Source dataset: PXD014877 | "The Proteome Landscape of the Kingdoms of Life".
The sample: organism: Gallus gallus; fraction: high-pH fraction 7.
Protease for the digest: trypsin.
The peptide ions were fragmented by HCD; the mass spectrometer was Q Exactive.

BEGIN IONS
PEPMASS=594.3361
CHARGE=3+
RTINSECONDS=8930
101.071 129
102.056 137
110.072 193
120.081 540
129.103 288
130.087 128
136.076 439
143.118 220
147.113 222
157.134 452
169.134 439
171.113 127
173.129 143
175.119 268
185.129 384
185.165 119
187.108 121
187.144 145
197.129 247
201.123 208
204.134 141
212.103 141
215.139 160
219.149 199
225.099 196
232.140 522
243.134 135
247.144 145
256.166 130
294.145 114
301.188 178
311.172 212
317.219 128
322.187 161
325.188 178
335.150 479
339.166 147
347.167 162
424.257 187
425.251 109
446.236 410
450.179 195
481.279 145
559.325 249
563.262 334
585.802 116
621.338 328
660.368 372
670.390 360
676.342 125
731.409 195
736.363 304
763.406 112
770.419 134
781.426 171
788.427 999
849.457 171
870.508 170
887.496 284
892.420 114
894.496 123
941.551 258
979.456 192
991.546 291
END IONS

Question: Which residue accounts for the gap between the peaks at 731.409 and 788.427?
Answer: Gap 57.018: glycine (G), residue mass 57.021.

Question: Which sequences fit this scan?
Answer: LAASVAGPGGLVGATLVDGR, confident, 99%

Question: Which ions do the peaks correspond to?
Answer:
- 157.134: a2
- 175.119: y1
- 185.129: b2
- 212.103: internal-GPG
- 232.140: y2
- 256.166: b3
- 325.188: b4-H2O
- 347.167: y3
- 424.257: b5-H2O
- 446.236: y4
- 481.279: internal-PGGLVG
- 559.325: y5
- 660.368: y6
- 731.409: y7
- 770.419: y8-H2O
- 781.426: b10
- 788.427: y8
- 887.496: y9

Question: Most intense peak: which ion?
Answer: Ion: y8. m/z: 788.427. Corresponds to the last 8 residues (GATLVDGR), charge 1+.

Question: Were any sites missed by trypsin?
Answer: No site was missed.

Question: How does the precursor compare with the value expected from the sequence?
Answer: The calculated value is m/z 594.3354, and the resulting error is +1.2 ppm.

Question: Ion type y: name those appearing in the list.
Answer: y1, y2, y3, y4, y5, y6, y7, y8 and y9.